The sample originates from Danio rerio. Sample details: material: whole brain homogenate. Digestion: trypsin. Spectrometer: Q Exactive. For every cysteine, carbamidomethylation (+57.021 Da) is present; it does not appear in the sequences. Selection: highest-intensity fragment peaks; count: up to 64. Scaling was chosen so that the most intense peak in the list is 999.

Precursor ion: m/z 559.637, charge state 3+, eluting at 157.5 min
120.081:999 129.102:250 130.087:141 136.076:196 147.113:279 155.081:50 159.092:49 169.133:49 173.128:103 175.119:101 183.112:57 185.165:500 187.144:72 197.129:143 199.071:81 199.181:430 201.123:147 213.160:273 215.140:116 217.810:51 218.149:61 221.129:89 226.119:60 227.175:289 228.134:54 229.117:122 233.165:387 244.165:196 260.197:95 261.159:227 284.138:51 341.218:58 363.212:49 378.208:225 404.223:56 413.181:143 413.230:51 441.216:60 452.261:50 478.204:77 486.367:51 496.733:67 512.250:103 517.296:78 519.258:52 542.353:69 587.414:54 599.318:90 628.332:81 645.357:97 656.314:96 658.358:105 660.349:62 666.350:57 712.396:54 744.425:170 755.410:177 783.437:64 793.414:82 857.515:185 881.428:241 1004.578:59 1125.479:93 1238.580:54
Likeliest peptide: ILLVIDEPQHDWAK
Probability: 0.99
Mods: none; Molecular formula: C78H121N19O22; Explained intensity: 27%; Backbone bonds with an ion: 7 of 13; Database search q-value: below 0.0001; From protein: Synapsin IIa (syn2a, F1R0A8); Position in protein: 102-115; Taxon: Danio rerio; Neutral mass: 1675.889 Da; Residues whose order the peaks leave open: L3-V4, I5-E7, P8-Q9, D11-W12
What each peak is:
m/z 129.102: y1-H2O+
m/z 130.087: y1-NH3+
m/z 147.113: y1+
m/z 159.092: immonium W
m/z 199.181: a2+
m/z 201.123: y2-NH3+
m/z 218.149: y2+
m/z 227.175: b2+
m/z 441.216: y7++
m/z 478.204: int. PQHD
m/z 496.733: y8-H2O++
m/z 519.258: y4+
m/z 628.332: b11-H2O++
m/z 656.314: y5+
m/z 881.428: y7+
m/z 1238.580: y10+
Another precursor seems to contribute: LFLVQLQEK (2+, m/z 559.33): b2+ 261.159, y4+ 517.296, y5+ 645.357, y6+ 744.425, y7+ 857.515, y8+ 1004.578